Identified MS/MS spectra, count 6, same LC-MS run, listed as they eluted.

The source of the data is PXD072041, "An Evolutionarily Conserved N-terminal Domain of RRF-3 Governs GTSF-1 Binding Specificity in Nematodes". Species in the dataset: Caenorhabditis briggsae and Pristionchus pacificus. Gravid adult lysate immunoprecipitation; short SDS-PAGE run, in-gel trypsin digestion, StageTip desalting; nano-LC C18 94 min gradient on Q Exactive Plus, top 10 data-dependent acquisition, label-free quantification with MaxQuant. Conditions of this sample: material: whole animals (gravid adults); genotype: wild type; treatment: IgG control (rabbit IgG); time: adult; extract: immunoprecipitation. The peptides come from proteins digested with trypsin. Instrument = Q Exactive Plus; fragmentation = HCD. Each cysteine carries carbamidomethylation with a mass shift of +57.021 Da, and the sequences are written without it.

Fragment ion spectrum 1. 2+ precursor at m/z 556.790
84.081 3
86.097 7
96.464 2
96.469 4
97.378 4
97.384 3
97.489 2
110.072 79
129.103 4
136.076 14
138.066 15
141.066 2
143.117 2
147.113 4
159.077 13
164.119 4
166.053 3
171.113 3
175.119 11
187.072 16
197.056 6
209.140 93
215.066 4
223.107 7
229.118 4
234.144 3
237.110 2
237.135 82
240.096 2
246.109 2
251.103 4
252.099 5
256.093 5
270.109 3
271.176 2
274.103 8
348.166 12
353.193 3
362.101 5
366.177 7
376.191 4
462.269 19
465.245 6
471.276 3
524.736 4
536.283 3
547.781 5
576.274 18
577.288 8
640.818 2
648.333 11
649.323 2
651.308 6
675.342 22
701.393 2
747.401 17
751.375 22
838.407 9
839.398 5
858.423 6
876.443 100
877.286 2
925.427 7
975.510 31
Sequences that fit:
1. HVEVADSSLR: firm
Annotated peaks: y8 876.443; a2 209.140; b2 237.135; immonium H 110.072; y9 975.510; y4 462.269; y7 747.401; b3-H2O 348.166; y1 175.119; y6 648.333; y5 577.288; b3 366.177; immonium L/I 86.097; b4 465.245; b6 651.308; y8-H2O 858.423; precursor-H2O(2+) 547.781; internal VE 229.118; internal VA 171.113; b5 536.283; internal VA-CO 143.117; y2-NH3 271.176
Probably mixed in: DASYVNTEGR (2+, m/z 556.26): b2 187.072; b3 274.103; y5 576.274; y6 675.342; y7 838.407

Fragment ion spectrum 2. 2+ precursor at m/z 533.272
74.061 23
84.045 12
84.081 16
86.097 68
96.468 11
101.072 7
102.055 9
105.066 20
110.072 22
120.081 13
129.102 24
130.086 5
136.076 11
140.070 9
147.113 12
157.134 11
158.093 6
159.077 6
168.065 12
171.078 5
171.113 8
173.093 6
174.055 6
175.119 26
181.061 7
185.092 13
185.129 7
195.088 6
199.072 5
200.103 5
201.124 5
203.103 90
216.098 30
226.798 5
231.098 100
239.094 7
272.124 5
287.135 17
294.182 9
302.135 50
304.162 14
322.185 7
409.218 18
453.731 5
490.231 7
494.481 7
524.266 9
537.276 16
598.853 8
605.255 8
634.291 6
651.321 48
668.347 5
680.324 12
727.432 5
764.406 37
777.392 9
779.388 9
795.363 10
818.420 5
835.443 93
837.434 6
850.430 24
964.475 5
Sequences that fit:
1. TEALNQSFR: firm
Annotated peaks: b2 231.098; y7 835.443; a2 203.103; immonium L/I 86.097; b3 302.135; y5 651.321; y6 764.406; internal QS 216.098; y1 175.119; a1 74.061; y3 409.218; y4 537.276; immonium F 120.081; immonium E-H2O 84.045; internal AL-CO 157.134; precursor-H2O(2+) 524.266; immonium E 102.055; y2 322.185; immonium Q 101.072; internal AL 185.129; y5-NH3 634.291; y1-NH3 158.093; y7-NH3 818.420; y8 964.475

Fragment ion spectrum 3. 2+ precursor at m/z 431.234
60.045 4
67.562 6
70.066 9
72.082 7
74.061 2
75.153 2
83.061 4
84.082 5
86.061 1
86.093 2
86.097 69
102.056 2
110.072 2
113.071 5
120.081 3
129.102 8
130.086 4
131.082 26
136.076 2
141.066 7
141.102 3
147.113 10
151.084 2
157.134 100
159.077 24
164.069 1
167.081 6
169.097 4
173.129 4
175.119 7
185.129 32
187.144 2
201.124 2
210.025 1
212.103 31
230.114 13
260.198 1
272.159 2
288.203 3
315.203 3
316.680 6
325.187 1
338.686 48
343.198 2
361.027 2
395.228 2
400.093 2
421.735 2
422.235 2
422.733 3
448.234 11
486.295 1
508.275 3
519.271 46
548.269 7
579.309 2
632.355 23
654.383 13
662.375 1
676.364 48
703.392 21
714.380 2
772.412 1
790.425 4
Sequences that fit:
1. ASALACLR: firm
Annotated peaks: internal AL-CO 157.134; immonium L/I 86.097; y4 519.271; internal AL 185.129; b3-H2O 212.103; a2 131.082; b2 159.077; y5 632.355; y6 703.392; b3 230.114; y3 448.234; y1 175.119; b2-H2O 141.066; y5(2+) 316.680; y7 790.425; immonium S 60.045; y2 288.203; a4 315.203; internal SAL 272.159; b4 343.198; b4-H2O 325.187; y7-H2O 772.412

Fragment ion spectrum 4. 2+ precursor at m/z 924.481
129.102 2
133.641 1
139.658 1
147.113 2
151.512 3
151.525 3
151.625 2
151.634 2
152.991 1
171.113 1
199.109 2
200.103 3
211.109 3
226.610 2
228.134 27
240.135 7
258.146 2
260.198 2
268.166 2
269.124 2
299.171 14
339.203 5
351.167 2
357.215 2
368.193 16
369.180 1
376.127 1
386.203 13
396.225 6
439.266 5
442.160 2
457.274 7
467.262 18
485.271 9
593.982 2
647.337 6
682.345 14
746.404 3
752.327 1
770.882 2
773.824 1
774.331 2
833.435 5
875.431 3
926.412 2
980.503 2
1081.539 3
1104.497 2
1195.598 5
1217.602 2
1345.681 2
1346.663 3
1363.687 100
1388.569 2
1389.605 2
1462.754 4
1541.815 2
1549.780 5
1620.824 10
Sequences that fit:
1. VQASVPANTFSVSGGGEIK: firm
Annotated peaks: y14 1363.687; b2 228.134; b5-H2O 467.262; b4-H2O 368.193; y14(2+) 682.345; b3 299.171; b4 386.203; y17 1620.824; b5 485.271; internal ASV-H2O 240.135; a5 457.274; y7 647.337; y9 833.435; y16 1549.780; y12 1195.598; y15 1462.754; b2-NH3 211.109; y14-NH3 1346.663; y8 746.404; internal QA 200.103; y10 980.503; internal VPA 268.166; b14 1345.681; internal ASV 258.146; y1-H2O 129.102; y1 147.113; y2 260.198; b4-NH3 369.180

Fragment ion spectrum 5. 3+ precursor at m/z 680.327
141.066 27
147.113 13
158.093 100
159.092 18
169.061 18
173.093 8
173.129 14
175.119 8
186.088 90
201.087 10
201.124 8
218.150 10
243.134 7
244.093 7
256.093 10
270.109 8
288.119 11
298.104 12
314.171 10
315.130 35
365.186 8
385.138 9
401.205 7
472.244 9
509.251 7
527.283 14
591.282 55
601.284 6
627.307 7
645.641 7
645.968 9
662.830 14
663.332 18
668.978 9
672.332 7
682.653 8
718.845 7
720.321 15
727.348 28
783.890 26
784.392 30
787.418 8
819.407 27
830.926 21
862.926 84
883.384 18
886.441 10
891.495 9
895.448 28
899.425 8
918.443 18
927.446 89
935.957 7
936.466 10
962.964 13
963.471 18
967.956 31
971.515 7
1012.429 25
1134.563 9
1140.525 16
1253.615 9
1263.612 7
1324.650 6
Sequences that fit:
1. NAESAIEALKEYEPEM(ox)AK: firm
Annotated peaks: a2 158.093; b2 186.088; y16(2+) 927.446; y15(2+) 862.926; y5 591.282; b3 315.130; y13(2+) 13C 784.392; y12(2+) 727.348; y16-CH4SO(2+) 895.448; y14(2+) 819.407; y13(2+) 783.890; y8 1012.429; y15-CH4SO(2+) 830.926; y17(2+) 13C 963.471; y11(2+) 13C 663.332; y16-H2O(2+) 918.443; b2-NH3 169.061; y7 883.384; y9 1140.525; y6 720.321; y11(2+) 662.830; y5-CH4SO 527.283; y1 147.113; y17(2+) 962.964; b3-NH3 298.104; internal AES 288.119; internal AIE 314.171; y2 218.150; internal AE 201.087; y10 1253.615; b4-NH3 385.138; y3 365.186; y2-NH3 201.124; internal AE-CO 173.093; internal AES-H2O 270.109; y10(2+) 627.307; internal ESAI 401.205; internal IE 243.134; y11 1324.650

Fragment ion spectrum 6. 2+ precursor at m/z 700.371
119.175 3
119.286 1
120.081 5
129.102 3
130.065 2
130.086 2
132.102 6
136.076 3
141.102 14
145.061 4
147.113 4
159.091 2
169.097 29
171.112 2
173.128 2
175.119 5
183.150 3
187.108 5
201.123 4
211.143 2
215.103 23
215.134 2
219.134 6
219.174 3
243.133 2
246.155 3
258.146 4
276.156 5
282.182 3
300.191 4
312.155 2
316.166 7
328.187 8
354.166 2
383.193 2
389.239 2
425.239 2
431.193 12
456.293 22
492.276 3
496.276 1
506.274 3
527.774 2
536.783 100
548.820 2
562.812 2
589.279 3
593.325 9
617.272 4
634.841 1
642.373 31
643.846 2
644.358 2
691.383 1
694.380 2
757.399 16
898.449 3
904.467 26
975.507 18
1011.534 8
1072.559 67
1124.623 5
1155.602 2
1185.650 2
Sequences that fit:
1. VDIPAFDWPIAR: firm
Annotated peaks: y9(2+) 536.783; y9 1072.559; y5 642.373; internal PA 169.097; y7 904.467; b2 215.103; y4 456.293; y8 975.507; y6 757.399; internal PA-CO 141.102; internal PAFD 431.193; y10(2+) 593.325; b3 328.187; internal PAF 316.166; y1 175.119; immonium F 120.081; a2 187.108; internal PAFDW 617.272; a3 300.191; internal IP-CO 183.150; internal IPA 282.182; y2 246.155; internal IP 211.143; y10 1185.650; immonium W 159.091; y9-H2O(2+) 527.774; b4 425.239; b5 496.276